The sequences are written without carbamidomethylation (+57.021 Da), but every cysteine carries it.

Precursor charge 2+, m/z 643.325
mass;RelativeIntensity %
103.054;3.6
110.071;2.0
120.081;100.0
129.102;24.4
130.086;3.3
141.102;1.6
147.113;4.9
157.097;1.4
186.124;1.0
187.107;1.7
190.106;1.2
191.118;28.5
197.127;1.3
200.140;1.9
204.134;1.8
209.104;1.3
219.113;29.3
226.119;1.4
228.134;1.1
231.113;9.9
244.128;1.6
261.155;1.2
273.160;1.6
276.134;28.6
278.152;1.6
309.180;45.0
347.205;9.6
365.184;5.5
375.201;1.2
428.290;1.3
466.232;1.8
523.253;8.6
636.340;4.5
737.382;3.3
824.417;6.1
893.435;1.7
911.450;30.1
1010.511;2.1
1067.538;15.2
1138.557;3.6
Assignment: FAGVSSTLGTSMK, probability 99%
Modified residues: none
Intensity explained: 80%
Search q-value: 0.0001
Organism: Helicobacter pylori
Fragment ions: 147.11 [y1], 278.15 [y2], 365.18 [y3], 466.23 [y4], 523.25 [y5], 636.34 [y6], 737.38 [y7], 824.42 [y8], 911.45 [y9], 1010.51 [y10], 1067.54 [y11], 219.11 [b2], 276.13 [b3], 375.20 [b4], 129.10 [y1-H2O], 130.09 [y1-NH3], 893.44 [y9-H2O], 191.12 [a2], 347.21 [a4], 157.10 [int. GV], 187.11 [int. VS], 226.12 [int. GVS-H2O], 228.13 [int. AGV], 244.13 [int. GVS], 120.08 [immonium F]

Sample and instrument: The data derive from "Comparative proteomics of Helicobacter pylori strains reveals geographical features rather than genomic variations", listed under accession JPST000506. The sample: organism: Helicobacter pylori. Proteolytic enzyme: trypsin.